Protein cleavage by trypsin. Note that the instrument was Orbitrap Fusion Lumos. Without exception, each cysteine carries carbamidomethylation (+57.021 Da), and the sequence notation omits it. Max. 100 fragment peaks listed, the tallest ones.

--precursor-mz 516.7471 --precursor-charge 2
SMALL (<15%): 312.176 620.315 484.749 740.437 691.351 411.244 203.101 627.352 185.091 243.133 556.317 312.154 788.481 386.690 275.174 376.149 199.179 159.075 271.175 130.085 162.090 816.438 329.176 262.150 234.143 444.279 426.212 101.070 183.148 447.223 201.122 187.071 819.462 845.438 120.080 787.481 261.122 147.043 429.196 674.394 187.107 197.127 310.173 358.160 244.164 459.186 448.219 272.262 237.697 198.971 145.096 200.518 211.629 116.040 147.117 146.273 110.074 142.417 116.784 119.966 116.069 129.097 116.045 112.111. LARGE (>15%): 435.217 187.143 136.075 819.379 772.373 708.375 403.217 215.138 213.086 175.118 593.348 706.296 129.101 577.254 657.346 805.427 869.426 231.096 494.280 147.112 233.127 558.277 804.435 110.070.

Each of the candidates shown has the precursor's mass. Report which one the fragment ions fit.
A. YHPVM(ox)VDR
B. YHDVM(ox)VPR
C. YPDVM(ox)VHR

C, that is, YPDVM(ox)VHR. Per candidate, the matched b and y ions number 3 for A, 3 for B and 12 for C.

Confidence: confident, 99%
Matched peaks:
175.118 y1
312.176 y2
411.244 y3
558.277 y4
657.346 y5
329.176 y5(2+)
772.373 y6
386.690 y6(2+)
869.426 y7
435.217 y7(2+)
261.122 b2
376.149 b3
494.280 y4-CH4SO
593.348 y5-CH4SO
708.375 y6-CH4SO
805.427 y7-CH4SO
403.217 y7-CH4SO(2+)
426.212 y7-H2O(2+)
233.127 a2
484.749 prec-CH4SO(2+)
312.154 int PDV
459.186 int PDVM(ox)
110.070 immonium H
136.075 immonium Y